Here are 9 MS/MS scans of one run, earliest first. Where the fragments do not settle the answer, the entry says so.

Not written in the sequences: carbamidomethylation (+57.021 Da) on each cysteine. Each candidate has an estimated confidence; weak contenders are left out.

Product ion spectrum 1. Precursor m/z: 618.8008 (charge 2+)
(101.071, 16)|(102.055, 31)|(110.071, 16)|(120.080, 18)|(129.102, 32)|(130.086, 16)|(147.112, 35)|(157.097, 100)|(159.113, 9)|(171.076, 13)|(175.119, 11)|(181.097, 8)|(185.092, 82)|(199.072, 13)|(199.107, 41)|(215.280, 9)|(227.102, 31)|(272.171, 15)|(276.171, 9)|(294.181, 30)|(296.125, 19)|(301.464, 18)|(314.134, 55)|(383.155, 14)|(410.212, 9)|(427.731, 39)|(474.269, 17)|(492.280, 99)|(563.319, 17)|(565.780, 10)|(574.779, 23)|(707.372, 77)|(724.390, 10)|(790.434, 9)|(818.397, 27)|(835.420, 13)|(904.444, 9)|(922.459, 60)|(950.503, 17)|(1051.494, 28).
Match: SPESQGSAPTFK via the M+1 peak, 0.99
Share of listed intensity explained: 83%
Observed mass: 1235.587 Da (M+1 peak)
Fragment assignments:
157.10: a(2)
492.28: y(4)
185.09: b(2)
707.37: y(7)
922.46: y(9)
314.13: b(3)
199.11: internal-PT
147.11: y(1)
129.10: y(1)-H2O
227.10: internal-PE
102.06: imm(E)
294.18: y(2)
1051.49: y(10)
818.40: y(8)-NH3
574.78: y(11)²⁺
296.13: b(3)-H2O
120.08: imm(F)
563.32: y(5)
474.27: y(4)-H2O
101.07: imm(Q)
130.09: y(1)-NH3
383.16: b(4)-H2O
835.42: y(8)
565.78: y(11)-H2O²⁺
904.44: y(9)-H2O
276.17: y(2)-H2O
181.10: internal-PT-H2O

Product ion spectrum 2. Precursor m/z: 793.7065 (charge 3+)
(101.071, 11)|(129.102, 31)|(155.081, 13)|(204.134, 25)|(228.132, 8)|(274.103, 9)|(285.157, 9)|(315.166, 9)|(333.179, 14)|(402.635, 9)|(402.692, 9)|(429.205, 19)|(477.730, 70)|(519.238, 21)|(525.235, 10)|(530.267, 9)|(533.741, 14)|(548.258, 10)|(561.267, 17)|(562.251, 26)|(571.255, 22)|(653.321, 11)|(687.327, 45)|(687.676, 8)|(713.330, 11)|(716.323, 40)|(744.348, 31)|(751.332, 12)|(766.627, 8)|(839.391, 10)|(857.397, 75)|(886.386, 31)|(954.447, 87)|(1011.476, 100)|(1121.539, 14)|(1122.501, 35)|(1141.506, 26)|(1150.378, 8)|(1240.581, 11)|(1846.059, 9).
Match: GDTGAKGEP(+15.99)GPTGVQGPP(+15.99)GPAGEEGK, 0.75
Observed mass: 2378.098 Da
Fragment assignments:
1011.48: y(11)
954.45: y(10)
857.40: y(9)
477.73: y(10)²⁺
687.33: y(7)
716.32: b(8)
1122.50: y(12)-NH3
886.39: b(10)
129.10: y(1)-H2O
744.35: y(8)
1141.51: b(13)
562.25: b(13)-H2O²⁺
204.13: y(2)
571.26: b(13)²⁺
519.24: y(5)
429.21: y(9)²⁺
561.27: y(12)-H2O²⁺
533.74: b(12)-H2O²⁺
333.18: y(3)
1121.54: y(12)-H2O
155.08: internal-GP
713.33: b(16)²⁺
1240.58: b(14)
101.07: imm(Q)
839.39: y(9)-H2O
274.10: b(3)
285.16: internal-GVQ
315.17: y(3)-H2O
530.27: b(6)
228.13: internal-VQ

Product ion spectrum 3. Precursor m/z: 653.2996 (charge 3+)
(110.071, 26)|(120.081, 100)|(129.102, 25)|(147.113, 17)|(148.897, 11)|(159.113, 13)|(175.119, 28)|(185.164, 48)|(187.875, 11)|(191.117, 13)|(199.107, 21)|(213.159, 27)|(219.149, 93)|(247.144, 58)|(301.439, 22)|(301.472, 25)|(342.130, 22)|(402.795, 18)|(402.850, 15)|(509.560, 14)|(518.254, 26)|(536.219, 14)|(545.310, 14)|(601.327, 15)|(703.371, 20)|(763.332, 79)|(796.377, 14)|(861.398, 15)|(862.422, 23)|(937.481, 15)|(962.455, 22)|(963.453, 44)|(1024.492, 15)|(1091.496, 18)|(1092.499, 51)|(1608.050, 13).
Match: VFANPEDCSSFGKGENAK via the M+1 peak, 0.90
Share of listed intensity explained: 47%
Protein's organism: Sus scrofa
Observed mass: 1956.877 Da (M+1 peak)
Fragment assignments:
120.08: imm(F)
219.15: a(2)
763.33: y(14)²⁺
247.14: b(2)
518.25: y(5)
129.10: y(1)-H2O
342.13: internal-PED
703.37: y(7)
147.11: y(1)
1024.49: y(10)
937.48: y(9)

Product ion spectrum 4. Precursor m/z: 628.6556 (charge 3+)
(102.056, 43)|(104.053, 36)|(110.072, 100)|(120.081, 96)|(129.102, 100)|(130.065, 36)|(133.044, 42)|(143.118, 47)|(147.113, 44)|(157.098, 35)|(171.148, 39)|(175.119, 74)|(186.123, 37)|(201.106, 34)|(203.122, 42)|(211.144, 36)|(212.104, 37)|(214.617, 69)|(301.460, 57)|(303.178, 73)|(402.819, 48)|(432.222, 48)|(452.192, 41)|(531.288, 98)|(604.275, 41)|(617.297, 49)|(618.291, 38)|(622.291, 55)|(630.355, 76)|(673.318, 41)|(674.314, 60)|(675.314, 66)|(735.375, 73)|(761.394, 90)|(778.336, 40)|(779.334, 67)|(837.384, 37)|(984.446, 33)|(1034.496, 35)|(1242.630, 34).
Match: EGHQVALLSGEMVVEQR via the M+2 peak, 0.99
Share of listed intensity explained: 44%
Observed mass: 1882.945 Da (M+2 peak)
Fragment assignments:
110.07: imm(H)
531.29: y(4)
761.39: y(6)
630.36: y(5)
175.12: y(1)
303.18: y(2)
735.38: b(7)
622.29: b(6)
432.22: y(3)
102.06: a(1)
604.28: b(6)-H2O
452.19: b(4)
618.29: b(12)-NH3²⁺
104.05: imm(M)
1034.50: y(9)
1242.63: y(11)-H2O

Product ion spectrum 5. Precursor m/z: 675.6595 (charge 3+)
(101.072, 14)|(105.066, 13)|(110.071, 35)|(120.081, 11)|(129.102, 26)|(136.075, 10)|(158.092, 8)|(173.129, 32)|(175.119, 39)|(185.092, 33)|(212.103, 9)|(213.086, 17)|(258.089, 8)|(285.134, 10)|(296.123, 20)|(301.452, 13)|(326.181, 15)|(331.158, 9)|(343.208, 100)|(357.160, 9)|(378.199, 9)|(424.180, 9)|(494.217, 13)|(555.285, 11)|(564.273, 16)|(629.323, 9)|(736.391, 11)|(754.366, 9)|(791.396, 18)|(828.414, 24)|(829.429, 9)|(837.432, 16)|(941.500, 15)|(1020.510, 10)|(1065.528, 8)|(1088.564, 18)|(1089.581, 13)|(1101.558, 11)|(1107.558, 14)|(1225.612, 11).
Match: DPTQPCVHFLTATPDPAR via the M+2 peak, 0.98
Share of listed intensity explained: 65%
Observed mass: 2023.957 Da (M+2 peak)
Fragment assignments:
343.21: y(3)
175.12: y(1)
110.07: imm(H)
185.09: a(2)
828.41: y(8)
296.12: b(3)-H2O
791.40: y(14)²⁺
1088.56: y(10)
213.09: b(2)
326.18: y(3)-NH3
941.50: y(9)
101.07: imm(Q)
494.22: internal-PCVH
555.29: y(5)
120.08: imm(F)
1225.61: y(11)
285.13: internal-HF
357.16: internal-PCV
754.37: internal-PCVHFL
424.18: b(4)-H2O
158.09: y(1)-NH3
258.09: internal-PC

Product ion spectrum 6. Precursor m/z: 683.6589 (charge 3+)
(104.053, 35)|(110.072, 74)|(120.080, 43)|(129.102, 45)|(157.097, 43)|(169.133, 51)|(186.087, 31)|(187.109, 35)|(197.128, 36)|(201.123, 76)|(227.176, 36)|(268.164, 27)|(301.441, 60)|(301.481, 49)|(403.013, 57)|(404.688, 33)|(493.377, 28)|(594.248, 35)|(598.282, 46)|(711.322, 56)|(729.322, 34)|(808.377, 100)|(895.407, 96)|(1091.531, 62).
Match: DLPGDSLQMPVSPSSSTSSR via the M+1 peak, 0.60
Observed mass: 2047.955 Da (M+1 peak)
Fragment assignments:
808.38: y(8)
895.41: y(9)
201.12: a(2)
1091.53: y(11)
711.32: y(7)
598.28: internal-PGDSLQ
104.05: imm(M)
404.69: y(8)²⁺
268.16: internal-LPG

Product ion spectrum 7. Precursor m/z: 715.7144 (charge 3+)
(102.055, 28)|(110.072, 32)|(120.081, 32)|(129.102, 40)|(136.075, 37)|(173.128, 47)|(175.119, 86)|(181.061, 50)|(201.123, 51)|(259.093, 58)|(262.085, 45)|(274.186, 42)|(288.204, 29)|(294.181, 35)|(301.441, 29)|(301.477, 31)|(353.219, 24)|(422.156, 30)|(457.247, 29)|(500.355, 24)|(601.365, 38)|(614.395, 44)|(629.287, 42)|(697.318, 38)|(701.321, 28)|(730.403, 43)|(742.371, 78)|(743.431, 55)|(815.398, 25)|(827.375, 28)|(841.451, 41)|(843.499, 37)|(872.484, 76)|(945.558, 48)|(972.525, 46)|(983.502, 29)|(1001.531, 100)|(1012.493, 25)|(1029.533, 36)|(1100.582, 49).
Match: KENQELVTSLEEENLLVR via the M+2 peak, 0.99
Share of listed intensity explained: 51%
Observed mass: 2144.121 Da (M+2 peak)
Fragment assignments:
1001.53: y(8)
175.12: y(1)
742.37: b(6)
872.48: y(7)
259.09: internal-EE
743.43: y(6)
201.12: internal-VT
173.13: internal-VT-CO
614.40: y(5)
274.19: y(2)
629.29: b(5)
841.45: b(7)
1029.53: b(9)
983.50: y(8)-H2O
102.06: imm(E)
1012.49: b(9)-NH3
500.36: y(4)

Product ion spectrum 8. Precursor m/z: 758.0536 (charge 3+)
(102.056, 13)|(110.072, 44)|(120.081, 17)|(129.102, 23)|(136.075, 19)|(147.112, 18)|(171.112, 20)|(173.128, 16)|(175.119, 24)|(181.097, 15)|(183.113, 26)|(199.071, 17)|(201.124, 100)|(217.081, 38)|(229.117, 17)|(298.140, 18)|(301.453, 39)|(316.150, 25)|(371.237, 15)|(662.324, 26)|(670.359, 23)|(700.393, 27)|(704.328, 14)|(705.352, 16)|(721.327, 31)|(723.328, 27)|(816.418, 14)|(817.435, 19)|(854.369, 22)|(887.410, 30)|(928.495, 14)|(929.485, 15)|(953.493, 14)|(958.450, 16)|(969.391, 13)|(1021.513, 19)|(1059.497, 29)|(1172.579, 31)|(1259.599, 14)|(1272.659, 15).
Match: EVSEVIFGHVLTAGCGQNPVR via the M+3 peak, 0.90
Share of listed intensity explained: 49%
Protein's organism: Sus scrofa
Observed mass: 2271.139 Da (M+3 peak)
Fragment assignments:
201.12: a(2)
110.07: imm(H)
217.08: internal-SE
1172.58: y(11)
887.41: y(8)
1059.50: y(10)
316.15: b(3)
175.12: y(1)
670.36: y(6)
298.14: b(3)-H2O
199.07: internal-SE-H2O
120.08: imm(F)
229.12: b(2)
958.45: y(9)
371.24: y(3)
102.06: a(1)

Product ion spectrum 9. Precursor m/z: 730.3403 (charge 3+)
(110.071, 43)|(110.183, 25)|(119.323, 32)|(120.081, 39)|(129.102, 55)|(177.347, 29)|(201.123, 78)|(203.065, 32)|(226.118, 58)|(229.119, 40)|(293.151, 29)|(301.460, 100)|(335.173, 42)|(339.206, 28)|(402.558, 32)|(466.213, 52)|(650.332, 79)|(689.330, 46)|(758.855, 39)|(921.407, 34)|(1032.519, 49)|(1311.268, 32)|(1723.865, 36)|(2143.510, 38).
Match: KADCTITMSDSDLVALMMGK via the M+2 peak, 0.90
Share of listed intensity explained: 29%
Observed mass: 2187.999 Da (M+2 peak)
Fragment assignments:
650.33: y(6)
129.10: y(1)-H2O
466.21: y(4)
689.33: b(6)
335.17: y(3)
921.41: b(8)

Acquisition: Material from Sus scrofa domesticus was analysed. The protein sample was treated with trypsin for digestion. Instrument: Q Exactive HF; fragmentation: HCD.